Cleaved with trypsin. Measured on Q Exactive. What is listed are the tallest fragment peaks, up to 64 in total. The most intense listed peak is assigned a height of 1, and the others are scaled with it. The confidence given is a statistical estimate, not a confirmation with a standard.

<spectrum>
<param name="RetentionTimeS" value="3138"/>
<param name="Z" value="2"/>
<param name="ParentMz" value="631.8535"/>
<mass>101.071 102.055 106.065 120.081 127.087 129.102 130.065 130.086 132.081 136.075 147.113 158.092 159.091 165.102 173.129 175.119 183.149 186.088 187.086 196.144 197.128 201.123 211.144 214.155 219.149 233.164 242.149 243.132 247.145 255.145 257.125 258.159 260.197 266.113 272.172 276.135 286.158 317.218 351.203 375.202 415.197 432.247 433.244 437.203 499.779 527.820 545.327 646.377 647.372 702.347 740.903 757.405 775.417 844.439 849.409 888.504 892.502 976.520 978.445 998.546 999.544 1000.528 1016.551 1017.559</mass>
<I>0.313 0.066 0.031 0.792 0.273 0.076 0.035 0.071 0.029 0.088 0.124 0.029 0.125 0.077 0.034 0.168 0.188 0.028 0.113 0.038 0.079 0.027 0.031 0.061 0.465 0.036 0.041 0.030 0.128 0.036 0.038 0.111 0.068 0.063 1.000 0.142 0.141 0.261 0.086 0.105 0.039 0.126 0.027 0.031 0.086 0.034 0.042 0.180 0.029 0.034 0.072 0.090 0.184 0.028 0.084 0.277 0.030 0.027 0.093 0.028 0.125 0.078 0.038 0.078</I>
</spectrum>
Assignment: VFQLETLDGLK
Posterior probability: 50%
Close rivals: VFQLETLDGIK (prob. 50%)
Peak assignments for the first candidate:
| m/z | ion |
|---|---|
| 101.07 | imm. Q |
| 102.06 | imm. E |
| 120.08 | imm. F |
| 129.10 | y1-18 |
| 130.09 | y1-17 |
| 147.11 | y1 |
| 214.16 | internal QL-28 |
| 219.15 | a2 |
| 242.15 | internal QL |
| 243.13 | internal LE |
| 247.15 | b2 |
| 260.20 | y2 |
| 276.14 | internal FQ |
| 317.22 | y3 |
| 375.20 | b3 |
| 432.25 | y4 |
| 499.78 | y9-18^2+ |
| 545.33 | y5 |
| 646.38 | y6 |
| 757.41 | y7-18 |
| 775.42 | y7 |
| 888.50 | y8 |
| 998.55 | y9-18 |
| 999.54 | y9-17 |
| 1016.55 | y9 |